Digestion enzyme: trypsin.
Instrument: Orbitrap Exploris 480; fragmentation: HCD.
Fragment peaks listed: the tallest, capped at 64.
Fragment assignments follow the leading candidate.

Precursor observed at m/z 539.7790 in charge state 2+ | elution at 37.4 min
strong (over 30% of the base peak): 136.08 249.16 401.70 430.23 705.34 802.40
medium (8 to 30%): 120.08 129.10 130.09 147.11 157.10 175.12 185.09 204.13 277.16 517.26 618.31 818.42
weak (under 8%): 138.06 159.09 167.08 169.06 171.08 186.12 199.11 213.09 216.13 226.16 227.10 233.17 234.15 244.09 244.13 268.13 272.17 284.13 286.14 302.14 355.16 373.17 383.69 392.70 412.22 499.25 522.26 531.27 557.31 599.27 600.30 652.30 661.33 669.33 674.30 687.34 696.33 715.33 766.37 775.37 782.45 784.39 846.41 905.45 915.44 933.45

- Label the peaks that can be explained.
  y1 = 147.11; y2 = 204.13; y4 = 430.23; y5 = 517.26; y6 = 618.31; y7 = 705.34; y8 = 802.40; y8²⁺ = 401.70; b2 = 277.16; y1-H2O = 129.10; y1-NH3 = 130.09; y2-H2O = 186.12; y4-H2O = 412.22; y5-H2O = 499.25; y6-H2O = 600.30; y7-H2O = 687.34; y8-H2O = 784.39; y8-H2O²⁺ = 392.70; a2 = 249.16; internal-PS-CO = 157.10; internal-PS-H2O = 167.08; internal-PS = 185.09; internal-PE-CO = 199.11; internal-PE = 227.10; internal-PST-H2O = 268.13; internal-PEG = 284.13; internal-PST = 286.14; internal-PSTS = 373.17; internal-PSTSPE = 599.27; imm(Y) = 136.08

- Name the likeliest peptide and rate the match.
  LYPSTSPEGK (confidence 90%)

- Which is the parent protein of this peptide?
  Nesprin-1 (A0A8R2LZE5), residues 4137 to 4146; number of other genes with the same peptide: 8.

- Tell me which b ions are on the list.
  b2.